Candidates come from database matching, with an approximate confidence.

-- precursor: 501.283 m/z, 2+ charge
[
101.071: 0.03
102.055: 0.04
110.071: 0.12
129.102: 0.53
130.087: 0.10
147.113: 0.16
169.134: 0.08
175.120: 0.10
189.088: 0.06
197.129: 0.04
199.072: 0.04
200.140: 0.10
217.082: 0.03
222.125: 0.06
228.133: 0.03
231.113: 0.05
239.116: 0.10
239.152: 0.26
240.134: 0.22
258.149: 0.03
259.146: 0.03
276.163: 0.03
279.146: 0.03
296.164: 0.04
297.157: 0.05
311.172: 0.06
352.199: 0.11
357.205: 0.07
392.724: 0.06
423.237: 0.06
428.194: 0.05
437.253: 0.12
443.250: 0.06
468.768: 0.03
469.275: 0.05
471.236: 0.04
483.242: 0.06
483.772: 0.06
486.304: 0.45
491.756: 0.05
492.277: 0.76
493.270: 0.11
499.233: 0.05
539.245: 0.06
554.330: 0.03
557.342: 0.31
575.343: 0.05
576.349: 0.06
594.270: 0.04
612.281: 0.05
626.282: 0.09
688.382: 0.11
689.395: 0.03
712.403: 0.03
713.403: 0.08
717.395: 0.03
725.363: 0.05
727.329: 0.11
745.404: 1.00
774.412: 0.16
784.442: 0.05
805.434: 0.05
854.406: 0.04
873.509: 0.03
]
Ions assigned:
- 175.120: y1
- 486.304: y4
- 557.342: y5
- 688.382: y6
- 745.404: y7
- 437.253: y8^2+
- 469.275: y4-NH3
- 239.152: b2-H2O
- 240.134: b2-NH3
- 297.157: b3-NH3
- 428.194: b4-NH3
- 499.233: b5-NH3
- 101.071: a1
- 492.277: precursor-H2O^2+
Leading candidate: QKGMAPLTR [99%]
Mods: none | Chemical formula: C42H76N14O12S | Monoisotopic mass: 1000.5488 Da | Organism: Methanococcus maripaludis | Neutral mass: 1000.551 Da

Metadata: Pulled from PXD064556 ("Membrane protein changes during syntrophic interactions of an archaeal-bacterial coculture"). The study's record names Nitratidesulfovibrio vulgaris str. Hildenborough and Methanococcus maripaludis S2. Conditions of this sample: treatment: monoculture; material: whole cells; medium: CCMA medium, anaerobic, 37 °C; time: stationary phase. The digest was prepared with trypsin. Instrument: Orbitrap Exploris 480, HCD.